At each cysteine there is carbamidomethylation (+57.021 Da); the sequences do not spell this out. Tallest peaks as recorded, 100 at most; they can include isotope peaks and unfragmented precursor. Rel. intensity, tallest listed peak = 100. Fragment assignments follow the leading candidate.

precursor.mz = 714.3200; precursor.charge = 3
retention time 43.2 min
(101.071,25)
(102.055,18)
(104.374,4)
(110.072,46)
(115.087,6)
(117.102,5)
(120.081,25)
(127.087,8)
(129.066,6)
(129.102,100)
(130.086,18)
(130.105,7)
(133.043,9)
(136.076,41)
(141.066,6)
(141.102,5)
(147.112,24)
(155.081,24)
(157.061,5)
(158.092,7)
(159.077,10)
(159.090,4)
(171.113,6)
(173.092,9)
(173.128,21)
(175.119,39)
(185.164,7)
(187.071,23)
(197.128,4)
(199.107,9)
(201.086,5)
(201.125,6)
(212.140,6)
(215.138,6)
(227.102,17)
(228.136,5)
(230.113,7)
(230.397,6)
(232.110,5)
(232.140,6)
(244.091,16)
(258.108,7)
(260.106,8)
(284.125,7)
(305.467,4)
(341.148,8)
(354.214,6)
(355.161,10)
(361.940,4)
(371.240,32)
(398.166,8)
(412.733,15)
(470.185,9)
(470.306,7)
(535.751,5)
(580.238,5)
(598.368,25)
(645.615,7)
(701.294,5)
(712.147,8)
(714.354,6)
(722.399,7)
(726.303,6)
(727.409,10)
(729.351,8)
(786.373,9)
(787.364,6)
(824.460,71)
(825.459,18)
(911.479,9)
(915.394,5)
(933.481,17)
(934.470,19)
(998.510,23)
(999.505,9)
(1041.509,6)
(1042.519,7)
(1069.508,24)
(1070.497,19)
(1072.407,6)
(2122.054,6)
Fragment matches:
175.119  y1
371.240  y3
470.306  y4
598.368  y5
727.409  y6
824.460  y7
412.733  y7 2+
911.479  y8
998.510  y9
155.081  b2
284.125  b3
341.148  b4
470.185  b5
726.303  b7
1072.407  b10
158.092  y1-NH3
354.214  y3-NH3
580.238  b6-H2O
127.087  a2
244.091  int. GEG
258.108  int. GEA
355.161  int. PEQ
101.071  imm(Q)
102.055  imm(E)
133.043  imm(C(cam))
825.459  y7 M+1
999.505  y9 M+1
Candidate sequences:
1. PGEGEQQCGEASSPEQVPVR (confidence 90%)
Mods: only the fixed ones
Share of listed intensity explained: 40%
Bonds covered: 14 of 19
From protein: Protein tyrosine phosphatase receptor type C-associated protein (PTPRCAP, Q14761)
Location: 127-146
Taxon: Homo sapiens
Observed mass: 2139.938 Da
Stretches of unproven order: P1-G2, C8-E10, P18-V19

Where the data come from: Source organism: Homo sapiens. Conditions of this sample: material: peripheral blood mononuclear cells; treatment: inflammatory stimulation; extract: cytoplasmic protein fraction; method: Q Exactive, shotgun LC-MS/MS. Fragmentation technique: HCD.